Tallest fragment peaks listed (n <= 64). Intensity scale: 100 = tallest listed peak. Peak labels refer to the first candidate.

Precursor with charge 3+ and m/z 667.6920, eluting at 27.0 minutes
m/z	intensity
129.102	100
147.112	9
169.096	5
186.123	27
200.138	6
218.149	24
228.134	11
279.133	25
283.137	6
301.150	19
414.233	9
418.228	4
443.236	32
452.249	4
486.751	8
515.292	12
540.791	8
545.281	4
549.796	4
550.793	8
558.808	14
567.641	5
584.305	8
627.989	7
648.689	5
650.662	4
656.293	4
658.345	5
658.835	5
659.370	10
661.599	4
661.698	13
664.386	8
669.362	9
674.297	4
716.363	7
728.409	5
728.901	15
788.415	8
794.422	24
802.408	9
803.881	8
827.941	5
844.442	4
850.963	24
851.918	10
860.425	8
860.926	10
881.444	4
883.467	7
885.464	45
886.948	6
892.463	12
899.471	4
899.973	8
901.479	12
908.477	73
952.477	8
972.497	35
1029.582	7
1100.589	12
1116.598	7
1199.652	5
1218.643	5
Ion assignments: y1-H2O+ 129.102; y16++ 908.477; y8+ 885.464; y9+ 972.497; y8++ 443.236; b2+ 186.123; y14++ 794.422; y15++ 850.963; y2+ 218.149; b3+ 301.150; y13++ 728.901; b10++ 558.808; b9++ 515.292; b16++ 892.463; y10+ 1100.589; b8+ 901.479; y6+ 659.370; b4+ 414.233; b7+ 802.408; y1+ 147.112; y10++ 550.793; y12++ 664.386; y9++ 486.751; y7+ 788.415; y16-H2O++ isotope 899.973; b9+ 1029.582; b10+ 1116.598; b8-H2O+ 883.467; y2-H2O+ 200.138; b3-H2O+ 283.137; y11+ 1199.652; b15++ 827.941; b2-NH3+ 169.096; y17+++ 648.689; y15+++ 567.641; y16-H2O++ 899.471; y4+ 418.228; b10-H2O++ 549.796
Rank 1: GKDLMEKVKSPELQAEAK
Assignment confidence: 99%
Formula: C86H149N23O29S | Share of listed intensity explained: 77% | Protein match: Apolipoprotein A-II (APOA2, P02652)

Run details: Biological source: Homo sapiens. The fragmentation method was HCD.